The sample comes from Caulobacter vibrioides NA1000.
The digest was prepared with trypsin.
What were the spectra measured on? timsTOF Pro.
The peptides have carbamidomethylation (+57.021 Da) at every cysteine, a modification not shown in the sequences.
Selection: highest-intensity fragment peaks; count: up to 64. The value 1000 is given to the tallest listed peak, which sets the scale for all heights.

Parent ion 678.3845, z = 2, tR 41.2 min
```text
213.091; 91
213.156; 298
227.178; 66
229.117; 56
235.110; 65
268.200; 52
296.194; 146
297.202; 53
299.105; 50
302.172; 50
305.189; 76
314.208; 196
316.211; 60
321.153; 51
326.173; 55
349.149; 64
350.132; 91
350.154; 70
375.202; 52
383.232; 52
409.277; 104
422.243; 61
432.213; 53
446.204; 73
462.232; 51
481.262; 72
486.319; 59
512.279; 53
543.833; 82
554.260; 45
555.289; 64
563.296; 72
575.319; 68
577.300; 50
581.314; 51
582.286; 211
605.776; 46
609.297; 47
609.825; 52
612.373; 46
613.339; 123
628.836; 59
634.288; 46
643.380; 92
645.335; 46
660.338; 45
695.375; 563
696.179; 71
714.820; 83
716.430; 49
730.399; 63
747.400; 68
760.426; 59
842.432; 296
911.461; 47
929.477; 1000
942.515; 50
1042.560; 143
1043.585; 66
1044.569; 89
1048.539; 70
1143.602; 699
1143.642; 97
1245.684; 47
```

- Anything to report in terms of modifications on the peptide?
  None to report.

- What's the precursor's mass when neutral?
  1354.754 Da, obtained as 2 × (m/z − 1.00728).

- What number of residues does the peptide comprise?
  12 amino acid residues.

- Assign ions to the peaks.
  - 582.286: y5
- 695.375: y6 +I
- 842.432: y7 +F
- 929.477: y8 +S
- 1042.560: y9 +L
- 1143.602: y10 +T
- 213.156: b2 +IV
- 314.208: b3 +T
- 911.461: y8-18
- 563.296: y10-18^2
- 613.339: y11-17^2
- 296.194: b3-18
- 409.277: b4-18
- 643.380: b6-18
- 942.515: b9-17
- 302.172: int. TLS
- 349.149: int. NAY
- 375.202: int. FIN
- 462.232: int. SFIN

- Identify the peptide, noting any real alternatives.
  IVTLSFINAYSK
Est. probability: 0.99
Also possible: none found

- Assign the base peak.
  m/z 929.477 is due to y8, that is, the last 8 residues (SFINAYSK), charge 1+.

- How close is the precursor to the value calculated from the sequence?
  m/z (calc) = 678.3821; error = +3.5 ppm.

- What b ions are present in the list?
  b2 and b3.